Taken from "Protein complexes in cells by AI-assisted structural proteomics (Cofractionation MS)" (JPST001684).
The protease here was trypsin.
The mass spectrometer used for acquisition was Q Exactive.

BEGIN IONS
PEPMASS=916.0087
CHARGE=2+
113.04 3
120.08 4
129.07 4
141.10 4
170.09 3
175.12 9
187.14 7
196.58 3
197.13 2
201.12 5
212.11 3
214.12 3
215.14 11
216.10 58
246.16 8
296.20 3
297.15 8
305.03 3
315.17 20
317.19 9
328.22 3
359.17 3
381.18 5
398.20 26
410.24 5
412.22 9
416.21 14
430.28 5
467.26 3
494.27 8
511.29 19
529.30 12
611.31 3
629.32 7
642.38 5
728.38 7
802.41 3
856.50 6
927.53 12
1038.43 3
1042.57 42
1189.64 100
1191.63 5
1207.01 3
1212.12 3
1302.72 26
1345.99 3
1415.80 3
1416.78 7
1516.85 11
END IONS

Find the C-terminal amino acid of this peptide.
Arginine, R.

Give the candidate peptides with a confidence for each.
TNVTLIFN[+0.9840]ANQALLAAR, 0.99

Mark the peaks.
120.08 -> immonium F | 175.12 -> y1 | 187.14 -> TL-CO internal | 197.13 -> TL-H2O internal | 201.12 -> VT internal | 214.12 -> NV internal | 215.14 -> TL internal | 216.10 -> b2 | 246.16 -> y2 | 297.15 -> b3-H2O | 315.17 -> b3 | 317.19 -> y3 | 328.22 -> TLI internal | 398.20 -> b4-H2O | 416.21 -> b4 | 430.28 -> y4 | 511.29 -> b5-H2O | 529.30 -> b5 | 642.38 -> b6 | 856.50 -> y8 | 927.53 -> y9 | 1042.57 -> y10 | 1189.64 -> y11 | 1302.72 -> y12 | 1415.80 -> y13 | 1516.85 -> y14

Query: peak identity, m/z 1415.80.
m/z: 1415.80 | Ion: y13 | Description: the last 13 residues (LIFNANQALLAAR), charge 1+

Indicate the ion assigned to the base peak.
m/z 1189.64 is labelled y11, which refers to the last 11 residues (FNANQALLAAR), charge 1+.